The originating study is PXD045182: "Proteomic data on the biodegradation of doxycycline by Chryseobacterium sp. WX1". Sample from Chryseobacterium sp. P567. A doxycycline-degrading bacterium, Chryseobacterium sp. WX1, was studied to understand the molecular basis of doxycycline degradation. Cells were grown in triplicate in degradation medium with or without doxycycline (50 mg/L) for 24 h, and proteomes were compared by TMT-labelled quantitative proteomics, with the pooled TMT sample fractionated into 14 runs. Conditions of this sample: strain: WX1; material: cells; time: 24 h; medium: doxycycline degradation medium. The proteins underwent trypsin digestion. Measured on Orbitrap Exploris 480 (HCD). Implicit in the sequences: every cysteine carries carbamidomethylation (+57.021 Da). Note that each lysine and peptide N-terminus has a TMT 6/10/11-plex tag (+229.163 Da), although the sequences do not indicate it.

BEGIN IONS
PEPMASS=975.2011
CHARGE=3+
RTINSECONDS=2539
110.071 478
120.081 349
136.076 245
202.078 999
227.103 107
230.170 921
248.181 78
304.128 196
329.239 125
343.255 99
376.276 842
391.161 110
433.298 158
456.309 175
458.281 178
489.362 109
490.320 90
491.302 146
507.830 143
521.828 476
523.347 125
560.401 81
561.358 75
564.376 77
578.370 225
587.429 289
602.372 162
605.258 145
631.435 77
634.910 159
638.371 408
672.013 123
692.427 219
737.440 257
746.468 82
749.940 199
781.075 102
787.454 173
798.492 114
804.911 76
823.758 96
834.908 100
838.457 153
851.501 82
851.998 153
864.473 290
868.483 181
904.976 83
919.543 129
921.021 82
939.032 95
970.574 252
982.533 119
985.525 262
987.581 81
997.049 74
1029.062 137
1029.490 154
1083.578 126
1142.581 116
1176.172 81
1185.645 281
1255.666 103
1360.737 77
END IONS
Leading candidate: KPLNMILDDGGDLTNMVFDK
Chance of being right: 99%
Other contenders: none
Chemical formula: C121[13C]12H218N27[15N]3O38S2
Error: +0.4 ppm
Matched intensity: 44%
Bonds covered: 15 of 19
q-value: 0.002
Neutral mass: 2922.581 Da
Order not fixed by the main ion series: P2-N4, G10-D12
Annotation: intact tag 230.17, y1+ 376.28, b5++ 521.83, y3+ 638.37, Imm-F 120.08, b12++ 864.47, b1+ 587.43, y4+ 737.44, b6++ 578.37, b8++ 692.43, b9++ 749.94, y5+ 868.48, b4++ 456.31, b7++ 634.91, y2+ 491.30, y7+ 1083.58, y6+ 982.53, b13++ 921.02